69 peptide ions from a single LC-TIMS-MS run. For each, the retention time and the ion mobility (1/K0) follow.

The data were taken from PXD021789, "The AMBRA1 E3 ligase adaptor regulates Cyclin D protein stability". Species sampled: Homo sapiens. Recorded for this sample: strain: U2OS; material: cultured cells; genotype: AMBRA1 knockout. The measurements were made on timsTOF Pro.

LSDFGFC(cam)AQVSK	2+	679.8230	19.2	0.974
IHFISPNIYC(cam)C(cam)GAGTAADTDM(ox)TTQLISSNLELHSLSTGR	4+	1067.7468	29.0	1.170
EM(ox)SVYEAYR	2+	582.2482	10.1	0.911
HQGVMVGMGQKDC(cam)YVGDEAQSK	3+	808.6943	10.6	0.961
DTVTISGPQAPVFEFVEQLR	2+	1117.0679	37.1	1.240
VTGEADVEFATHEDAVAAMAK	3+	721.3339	20.0	1.009
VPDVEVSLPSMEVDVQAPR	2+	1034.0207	27.1	1.200
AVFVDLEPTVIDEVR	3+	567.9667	28.6	0.869
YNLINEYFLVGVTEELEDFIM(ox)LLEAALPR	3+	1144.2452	47.4	1.261
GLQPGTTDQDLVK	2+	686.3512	13.3	1.026
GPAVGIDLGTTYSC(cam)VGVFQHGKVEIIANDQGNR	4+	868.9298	26.3	1.057
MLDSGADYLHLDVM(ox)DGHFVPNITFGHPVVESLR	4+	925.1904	30.9	1.097
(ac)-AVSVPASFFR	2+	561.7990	18.4	0.894
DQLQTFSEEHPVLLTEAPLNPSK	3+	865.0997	25.7	1.004
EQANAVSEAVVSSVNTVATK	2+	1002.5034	22.2	1.178
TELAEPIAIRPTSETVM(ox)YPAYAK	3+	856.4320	22.2	1.001
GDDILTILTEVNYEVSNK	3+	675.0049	37.8	0.909
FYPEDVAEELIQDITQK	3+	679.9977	40.1	0.915
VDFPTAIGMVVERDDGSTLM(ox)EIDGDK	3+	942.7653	30.4	1.011
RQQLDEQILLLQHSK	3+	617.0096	18.2	0.904
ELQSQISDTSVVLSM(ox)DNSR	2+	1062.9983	19.0	1.195
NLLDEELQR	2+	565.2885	17.7	0.904
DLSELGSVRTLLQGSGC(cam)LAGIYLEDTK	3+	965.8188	36.7	1.201
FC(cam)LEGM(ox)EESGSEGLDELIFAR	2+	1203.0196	30.9	1.256
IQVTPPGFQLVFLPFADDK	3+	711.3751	39.2	0.911
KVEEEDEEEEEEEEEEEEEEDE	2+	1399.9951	11.3	1.264
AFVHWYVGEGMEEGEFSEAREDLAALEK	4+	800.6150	29.7	1.028
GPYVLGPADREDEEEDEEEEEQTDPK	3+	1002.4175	15.2	1.050
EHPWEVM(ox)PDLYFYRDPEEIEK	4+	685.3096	25.2	0.945
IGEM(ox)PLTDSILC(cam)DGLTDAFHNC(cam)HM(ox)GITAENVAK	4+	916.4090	28.4	1.068
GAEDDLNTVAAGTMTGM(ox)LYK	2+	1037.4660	22.4	1.193
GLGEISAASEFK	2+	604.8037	18.3	0.920
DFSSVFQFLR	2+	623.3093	34.3	0.906
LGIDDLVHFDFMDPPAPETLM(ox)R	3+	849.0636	35.9	0.957
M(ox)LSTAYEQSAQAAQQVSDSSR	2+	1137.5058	15.9	1.215
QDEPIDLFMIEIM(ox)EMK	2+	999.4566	38.5	1.179
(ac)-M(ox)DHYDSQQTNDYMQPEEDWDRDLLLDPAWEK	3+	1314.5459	30.4	1.154
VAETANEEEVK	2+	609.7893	4.1	0.889
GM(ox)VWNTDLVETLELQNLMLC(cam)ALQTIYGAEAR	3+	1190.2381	47.0	1.166
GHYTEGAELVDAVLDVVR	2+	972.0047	33.5	1.163
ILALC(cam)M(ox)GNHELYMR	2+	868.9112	19.4	1.164
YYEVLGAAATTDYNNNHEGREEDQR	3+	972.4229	15.6	1.125
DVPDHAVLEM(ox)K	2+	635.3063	10.4	0.954
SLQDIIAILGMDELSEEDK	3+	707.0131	39.5	0.978
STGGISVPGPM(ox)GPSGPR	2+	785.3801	14.7	0.993
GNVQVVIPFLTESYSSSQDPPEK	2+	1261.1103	30.4	1.266
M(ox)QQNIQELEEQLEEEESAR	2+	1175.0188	24.3	1.239
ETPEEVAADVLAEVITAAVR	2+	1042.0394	47.1	1.170
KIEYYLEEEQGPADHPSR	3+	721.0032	13.9	0.963
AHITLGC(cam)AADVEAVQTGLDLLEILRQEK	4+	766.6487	39.5	1.012
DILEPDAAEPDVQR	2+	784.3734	16.9	1.026
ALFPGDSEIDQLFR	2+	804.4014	31.3	1.048
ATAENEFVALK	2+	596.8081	16.4	0.920
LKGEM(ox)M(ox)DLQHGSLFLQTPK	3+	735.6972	17.6	0.991
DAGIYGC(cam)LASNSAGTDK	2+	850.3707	15.2	1.067
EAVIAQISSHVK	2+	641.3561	16.1	0.994
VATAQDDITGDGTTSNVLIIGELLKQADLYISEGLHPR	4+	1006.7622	44.6	1.155
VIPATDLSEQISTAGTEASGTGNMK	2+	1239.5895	21.6	1.269
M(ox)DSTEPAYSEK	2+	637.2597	3.4	0.918
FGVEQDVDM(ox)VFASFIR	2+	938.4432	36.8	1.125
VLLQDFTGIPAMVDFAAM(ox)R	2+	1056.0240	36.4	1.221
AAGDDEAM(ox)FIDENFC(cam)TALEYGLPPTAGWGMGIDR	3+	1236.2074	37.9	1.156
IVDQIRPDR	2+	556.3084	7.5	0.883
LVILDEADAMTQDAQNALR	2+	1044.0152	30.0	1.231
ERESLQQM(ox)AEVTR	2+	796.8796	7.8	1.020
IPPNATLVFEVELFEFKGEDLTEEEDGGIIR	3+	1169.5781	38.6	1.146
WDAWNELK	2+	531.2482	20.2	0.863
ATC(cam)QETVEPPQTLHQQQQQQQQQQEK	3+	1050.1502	10.4	1.030
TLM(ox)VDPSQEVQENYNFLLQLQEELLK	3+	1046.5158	42.7	1.076